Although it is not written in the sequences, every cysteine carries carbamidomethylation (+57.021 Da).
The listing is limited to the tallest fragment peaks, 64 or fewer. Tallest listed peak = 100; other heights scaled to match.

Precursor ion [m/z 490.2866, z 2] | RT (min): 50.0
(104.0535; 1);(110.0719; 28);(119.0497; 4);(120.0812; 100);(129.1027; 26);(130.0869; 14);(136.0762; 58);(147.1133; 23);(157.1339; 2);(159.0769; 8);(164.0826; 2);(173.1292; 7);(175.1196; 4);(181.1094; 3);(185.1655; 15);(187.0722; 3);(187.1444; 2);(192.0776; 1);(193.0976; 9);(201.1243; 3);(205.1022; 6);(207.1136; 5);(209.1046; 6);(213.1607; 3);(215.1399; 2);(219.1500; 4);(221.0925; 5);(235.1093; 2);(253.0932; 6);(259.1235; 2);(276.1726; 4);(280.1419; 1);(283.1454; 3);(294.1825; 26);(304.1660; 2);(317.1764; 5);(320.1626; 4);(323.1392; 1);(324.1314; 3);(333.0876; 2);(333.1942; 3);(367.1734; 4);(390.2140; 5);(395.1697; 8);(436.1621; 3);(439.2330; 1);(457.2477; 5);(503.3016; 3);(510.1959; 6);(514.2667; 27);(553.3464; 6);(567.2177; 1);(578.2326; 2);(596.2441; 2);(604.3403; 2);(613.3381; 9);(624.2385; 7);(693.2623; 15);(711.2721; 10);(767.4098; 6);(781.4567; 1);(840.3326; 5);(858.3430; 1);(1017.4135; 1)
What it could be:
1) VIYTIGWK - 0.99
Modifications: none; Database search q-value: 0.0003; Measured neutral mass: 978.559 Da; Residues whose order the peaks leave open: V1-I2
Fragment annotation:
(104.0535; 1) [unknown];(110.0719; 28) [unknown];(119.0497; 4) [unknown];(120.0812; 100) [unknown];(129.1027; 26) [y_1-H2O];(130.0869; 14) [y_1-NH3];(136.0762; 58) [Imm-Y];(147.1133; 23) [y_1];(157.1339; 2) [unknown];(159.0769; 8) [unknown];(164.0826; 2) [unknown];(173.1292; 7) [unknown];(175.1196; 4) [unknown];(181.1094; 3) [unknown];(185.1655; 15) [a_2];(187.0722; 3) [unknown];(187.1444; 2) [unknown];(192.0776; 1) [unknown];(193.0976; 9) [unknown];(201.1243; 3) [unknown];(205.1022; 6) [unknown];(207.1136; 5) [unknown];(209.1046; 6) [unknown];(213.1607; 3) [b_2];(215.1399; 2) [unknown];(219.1500; 4) [unknown];(221.0925; 5) [unknown];(235.1093; 2) [unknown];(253.0932; 6) [unknown];(259.1235; 2) [unknown];(276.1726; 4) [unknown];(280.1419; 1) [unknown];(283.1454; 3) [unknown];(294.1825; 26) [unknown];(304.1660; 2) [unknown];(317.1764; 5) [unknown];(320.1626; 4) [unknown];(323.1392; 1) [unknown];(324.1314; 3) [unknown];(333.0876; 2) [unknown];(333.1942; 3) [y_2];(367.1734; 4) [unknown];(390.2140; 5) [y_3];(395.1697; 8) [unknown];(436.1621; 3) [unknown];(439.2330; 1) [unknown];(457.2477; 5) [unknown];(503.3016; 3) [y_4];(510.1959; 6) [unknown];(514.2667; 27) [unknown];(553.3464; 6) [unknown];(567.2177; 1) [unknown];(578.2326; 2) [unknown];(596.2441; 2) [unknown];(604.3403; 2) [y_5];(613.3381; 9) [unknown];(624.2385; 7) [unknown];(693.2623; 15) [unknown];(711.2721; 10) [unknown];(767.4098; 6) [y_6];(781.4567; 1) [unknown];(840.3326; 5) [unknown];(858.3430; 1) [unknown];(1017.4135; 1) [unknown]
Probable co-eluting peptide: DAAHDGGSFVGYFK/3 at m/z 490.90, with b_2 187.0722, y_2 294.1825, b_4 395.1697, y_3 457.2477, b_5 510.1959, y_4 514.2667, b_6 567.2177, y_5 613.3381, b_7 624.2385, b_8 711.2721, b_9 858.3430

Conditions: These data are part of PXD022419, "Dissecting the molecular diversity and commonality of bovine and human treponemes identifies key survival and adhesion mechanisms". Digestion of the proteins employed trypsin. The instrument used was Q Exactive.